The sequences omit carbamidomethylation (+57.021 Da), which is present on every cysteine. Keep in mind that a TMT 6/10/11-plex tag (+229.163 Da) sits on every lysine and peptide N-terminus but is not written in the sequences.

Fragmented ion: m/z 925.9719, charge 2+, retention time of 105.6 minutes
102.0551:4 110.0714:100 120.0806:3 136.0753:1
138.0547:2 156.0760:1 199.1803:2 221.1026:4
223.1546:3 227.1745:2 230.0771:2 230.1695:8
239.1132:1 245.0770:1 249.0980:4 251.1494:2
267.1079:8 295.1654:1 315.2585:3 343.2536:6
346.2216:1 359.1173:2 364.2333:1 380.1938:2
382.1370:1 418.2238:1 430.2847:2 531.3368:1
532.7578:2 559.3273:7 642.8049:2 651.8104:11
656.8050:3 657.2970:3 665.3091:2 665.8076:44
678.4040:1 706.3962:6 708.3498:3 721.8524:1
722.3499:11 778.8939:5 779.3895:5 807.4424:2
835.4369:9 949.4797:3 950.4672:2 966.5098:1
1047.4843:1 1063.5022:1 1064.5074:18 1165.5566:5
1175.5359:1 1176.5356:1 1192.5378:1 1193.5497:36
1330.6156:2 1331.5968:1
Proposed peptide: ISEFENDEHIILY [0.99]
Intensity explained: 90%
Cleavages seen: 11 of 12
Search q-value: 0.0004
Residues the ladder does not order: L12-Y13
Peak assignments:
102.0551:4(Imm-E) 110.0714:100(Imm-H) 120.0806:3(Imm-F) 136.0753:1(Imm-Y)
138.0547:2(?) 156.0760:1(?) 199.1803:2(internal II-CO) 221.1026:4(?)
223.1546:3(internal HI-CO) 227.1745:2(internal II) 230.0771:2(internal ND) 230.1695:8(tag ion)
239.1132:1(internal EH-CO) 245.0770:1(internal DE) 249.0980:4(internal EH-H2O) 251.1494:2(internal HI)
267.1079:8(internal EH) 295.1654:1(y2+) 315.2585:3(a1+) 343.2536:6(b1+)
346.2216:1(?) 359.1173:2(internal END) 364.2333:1(internal HII) 380.1938:2(internal EHI)
382.1370:1(internal DEH) 418.2238:1(?) 430.2847:2(b2+) 531.3368:1(a3+)
532.7578:2(?) 559.3273:7(b3+) 642.8049:2(?) 651.8104:11(?)
656.8050:3(b9-H2O++) 657.2970:3(b9-NH3++) 665.3091:2(?) 665.8076:44(b9++)
678.4040:1(a4+) 706.3962:6(b4+) 708.3498:3(?) 721.8524:1(?)
722.3499:11(b10++) 778.8939:5(b11++) 779.3895:5(b11++ 13C) 807.4424:2(a5+)
835.4369:9(b5+) 949.4797:3(b6+) 950.4672:2(?) 966.5098:1(?)
1047.4843:1(b7-NH3+) 1063.5022:1(?) 1064.5074:18(b7+) 1165.5566:5(a8+)
1175.5359:1(b8-H2O+) 1176.5356:1(b8-H2O+ 13C) 1192.5378:1(?) 1193.5497:36(b8+)
1330.6156:2(b9+) 1331.5968:1(?)

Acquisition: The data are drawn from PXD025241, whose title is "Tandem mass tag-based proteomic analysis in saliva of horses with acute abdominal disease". Sample species: Equus caballus. Sample details: material: saliva; mixed conditions: acute abdominal disease and healthy horses with pooled internal standard. The digest was prepared with trypsin. Acquired on Q Exactive Plus.